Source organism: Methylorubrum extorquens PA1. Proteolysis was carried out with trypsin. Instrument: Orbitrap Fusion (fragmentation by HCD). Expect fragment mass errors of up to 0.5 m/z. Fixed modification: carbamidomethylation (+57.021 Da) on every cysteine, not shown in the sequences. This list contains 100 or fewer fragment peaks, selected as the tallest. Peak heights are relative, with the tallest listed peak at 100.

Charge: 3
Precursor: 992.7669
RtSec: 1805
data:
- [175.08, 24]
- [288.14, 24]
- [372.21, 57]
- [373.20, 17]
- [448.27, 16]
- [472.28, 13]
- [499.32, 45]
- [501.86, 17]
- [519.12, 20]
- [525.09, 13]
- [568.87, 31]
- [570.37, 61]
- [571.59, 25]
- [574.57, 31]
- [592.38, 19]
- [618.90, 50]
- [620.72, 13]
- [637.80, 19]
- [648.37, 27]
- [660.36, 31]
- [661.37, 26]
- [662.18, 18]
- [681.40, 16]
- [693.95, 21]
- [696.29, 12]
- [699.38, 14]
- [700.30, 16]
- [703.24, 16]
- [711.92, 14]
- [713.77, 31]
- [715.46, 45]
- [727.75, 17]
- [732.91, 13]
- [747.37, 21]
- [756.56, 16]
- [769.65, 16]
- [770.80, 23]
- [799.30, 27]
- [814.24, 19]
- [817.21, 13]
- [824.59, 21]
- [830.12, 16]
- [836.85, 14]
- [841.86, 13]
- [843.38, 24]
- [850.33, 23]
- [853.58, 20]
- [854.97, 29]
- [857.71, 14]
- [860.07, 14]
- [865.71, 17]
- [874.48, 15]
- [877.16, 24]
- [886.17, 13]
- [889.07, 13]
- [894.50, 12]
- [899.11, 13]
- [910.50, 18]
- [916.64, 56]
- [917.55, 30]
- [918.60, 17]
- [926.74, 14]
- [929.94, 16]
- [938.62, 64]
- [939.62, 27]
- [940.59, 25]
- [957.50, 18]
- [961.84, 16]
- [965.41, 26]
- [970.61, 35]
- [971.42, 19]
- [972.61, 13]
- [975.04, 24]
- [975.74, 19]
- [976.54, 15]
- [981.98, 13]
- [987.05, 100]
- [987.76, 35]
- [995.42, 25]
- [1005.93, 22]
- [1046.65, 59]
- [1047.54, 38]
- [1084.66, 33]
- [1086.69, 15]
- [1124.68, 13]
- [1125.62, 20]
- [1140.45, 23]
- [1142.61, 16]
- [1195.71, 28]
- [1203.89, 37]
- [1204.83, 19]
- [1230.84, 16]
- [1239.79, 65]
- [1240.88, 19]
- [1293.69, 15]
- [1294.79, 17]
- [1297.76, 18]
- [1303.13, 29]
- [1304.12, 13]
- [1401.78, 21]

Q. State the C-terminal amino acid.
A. Arginine, symbol R.

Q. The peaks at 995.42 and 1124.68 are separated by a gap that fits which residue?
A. The difference is 129.26, which corresponds to glutamate (E), residue mass 129.04.

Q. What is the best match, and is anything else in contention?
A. RGSAPPQDGEEGDEEEGAEAEHEAPQVR, almost certain, 99%

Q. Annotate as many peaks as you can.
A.
175.08: y1
499.32: y4
570.37: y5
699.38: y6
965.41: y8
1293.69: y12
1084.66: y20^2
1303.13: y24^2
372.21: b4
995.42: b10
1124.68: b11
713.77: b14^2
970.61: b19^2
1203.89: b23^2
1239.79: b24^2
681.40: y6-H2O
1401.78: b27^2 or y27-H2O^2
987.05: precursor-H2O^3
373.20: b4 13C

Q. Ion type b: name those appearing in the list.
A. b4, b10, b11, b14, b19, b23 and b24.

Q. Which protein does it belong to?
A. Ribosome maturation factor RimP (rimP, A9W685), residues 179 to 206.

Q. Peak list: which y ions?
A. y1, y4, y5, y6, y8, y12, y20 and y24.

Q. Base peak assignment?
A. Identity of m/z 987.05: precursor-H2O^3 - the whole peptide after loss of water.